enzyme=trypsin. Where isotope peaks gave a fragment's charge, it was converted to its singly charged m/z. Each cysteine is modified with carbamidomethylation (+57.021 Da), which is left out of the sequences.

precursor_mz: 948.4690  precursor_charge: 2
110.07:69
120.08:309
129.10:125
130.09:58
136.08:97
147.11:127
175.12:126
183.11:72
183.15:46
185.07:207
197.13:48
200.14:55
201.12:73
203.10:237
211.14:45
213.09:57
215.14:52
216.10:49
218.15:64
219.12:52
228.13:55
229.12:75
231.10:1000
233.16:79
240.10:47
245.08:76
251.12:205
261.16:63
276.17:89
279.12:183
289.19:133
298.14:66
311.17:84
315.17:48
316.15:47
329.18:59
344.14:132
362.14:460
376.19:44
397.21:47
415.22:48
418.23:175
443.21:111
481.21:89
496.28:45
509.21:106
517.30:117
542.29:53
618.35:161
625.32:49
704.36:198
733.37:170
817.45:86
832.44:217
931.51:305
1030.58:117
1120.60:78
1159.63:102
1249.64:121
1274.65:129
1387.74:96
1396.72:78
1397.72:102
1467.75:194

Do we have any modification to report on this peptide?
None.

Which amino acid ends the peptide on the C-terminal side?
Lysine, K.

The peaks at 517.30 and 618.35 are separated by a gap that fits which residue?
The peaks are 101.05 apart, matching threonine (T) with residue mass 101.05.

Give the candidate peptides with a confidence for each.
TEMFIDEVVVDTVEAAK [very strong, 99%]

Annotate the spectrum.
[(120.08, "imm. F"), (129.10, "y_1-H2O"), (130.09, "y_1-NH3"), (147.11, "y_1"), (200.14, "y_2-H2O"), (201.12, "y_2-NH3"), (203.10, "a_2"), (213.09, "b_2-H2O"), (218.15, "y_2"), (229.12, "ID internal"), (231.10, "b_2"), (233.16, "FI-CO internal"), (245.08, "DE internal"), (251.12, "MF-CO internal"), (261.16, "FI internal"), (279.12, "MF internal"), (289.19, "y_3"), (298.14, "VDT-H2O internal"), (316.15, "VDT internal"), (344.14, "DEV internal"), (362.14, "b_3"), (376.19, "FID internal"), (415.22, "VVDT internal"), (418.23, "y_4"), (443.21, "DEVV internal"), (481.21, "a_4"), (509.21, "b_4"), (517.30, "y_5"), (618.35, "y_6"), (733.37, "y_7"), (832.44, "y_8"), (931.51, "y_9"), (1030.58, "y_10"), (1159.63, "y_11"), (1274.65, "y_12"), (1387.74, "y_13")]

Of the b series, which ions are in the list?
b2, b3 and b4.

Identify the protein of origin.
Zinc finger BED domain-containing protein 4-like (LOC118272129, A0A9R0D8I9, Spodoptera frugiperda), residues 503 to 519 (not unique: other genes encoding it, 1).

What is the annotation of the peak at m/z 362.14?
That peak, m/z 362.14, is b_3: the first 3 residues (TEM), charge 1+.

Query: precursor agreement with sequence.
A theoretical m/z of 948.4690 puts the error at 0.0 ppm.